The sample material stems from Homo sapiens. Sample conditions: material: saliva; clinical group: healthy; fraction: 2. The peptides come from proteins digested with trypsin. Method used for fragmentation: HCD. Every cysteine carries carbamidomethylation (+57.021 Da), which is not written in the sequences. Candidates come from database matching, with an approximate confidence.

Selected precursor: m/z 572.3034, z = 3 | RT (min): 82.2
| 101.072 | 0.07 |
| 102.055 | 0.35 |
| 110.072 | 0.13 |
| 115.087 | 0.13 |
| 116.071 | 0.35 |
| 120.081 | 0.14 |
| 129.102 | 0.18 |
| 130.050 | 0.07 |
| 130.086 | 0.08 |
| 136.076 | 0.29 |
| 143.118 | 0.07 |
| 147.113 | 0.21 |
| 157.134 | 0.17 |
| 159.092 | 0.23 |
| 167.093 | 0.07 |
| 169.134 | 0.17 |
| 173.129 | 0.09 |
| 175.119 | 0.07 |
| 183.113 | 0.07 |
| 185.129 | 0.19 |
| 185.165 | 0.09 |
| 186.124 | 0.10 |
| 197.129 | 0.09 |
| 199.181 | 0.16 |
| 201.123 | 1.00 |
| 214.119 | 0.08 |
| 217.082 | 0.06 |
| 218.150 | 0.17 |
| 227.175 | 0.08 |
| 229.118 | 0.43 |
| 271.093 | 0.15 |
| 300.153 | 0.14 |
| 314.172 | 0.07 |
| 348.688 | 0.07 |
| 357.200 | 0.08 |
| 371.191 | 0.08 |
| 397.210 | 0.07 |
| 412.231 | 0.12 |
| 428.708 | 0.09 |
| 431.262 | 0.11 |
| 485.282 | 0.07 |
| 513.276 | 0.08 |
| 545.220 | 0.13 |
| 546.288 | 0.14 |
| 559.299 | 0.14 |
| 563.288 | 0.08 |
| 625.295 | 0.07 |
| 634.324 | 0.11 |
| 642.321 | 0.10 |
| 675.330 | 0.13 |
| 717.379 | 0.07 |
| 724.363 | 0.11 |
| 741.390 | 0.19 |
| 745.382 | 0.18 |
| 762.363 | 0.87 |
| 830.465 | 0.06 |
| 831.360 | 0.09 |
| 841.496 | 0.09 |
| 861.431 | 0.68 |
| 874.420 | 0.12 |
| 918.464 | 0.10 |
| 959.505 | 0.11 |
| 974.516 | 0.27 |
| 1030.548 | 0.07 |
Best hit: DLAARN[Deamidated]VLVSEDNVAK (possible, 60%); DLAAR[Deamidated]NVLVSEDNVAK (possible, 40%)
Localization is not certain.
Organism: Homo sapiens
Fragment assignments (first sequence):
102.055: immonium E
129.102: y1-H2O
130.086: y1-NH3
147.113: y1
157.134: int. LA-CO
185.129: int. LA
186.124: int. NV-CO
201.123: a2
214.119: int. NV
217.082: int. SE
218.150: y2
229.118: b2
300.153: b3
371.191: b4
431.262: y4
546.288: y5
625.295: b6-NH3
642.321: b6
675.330: y6
724.363: b7-NH3
741.390: b7
762.363: y7
861.431: y8
974.516: y9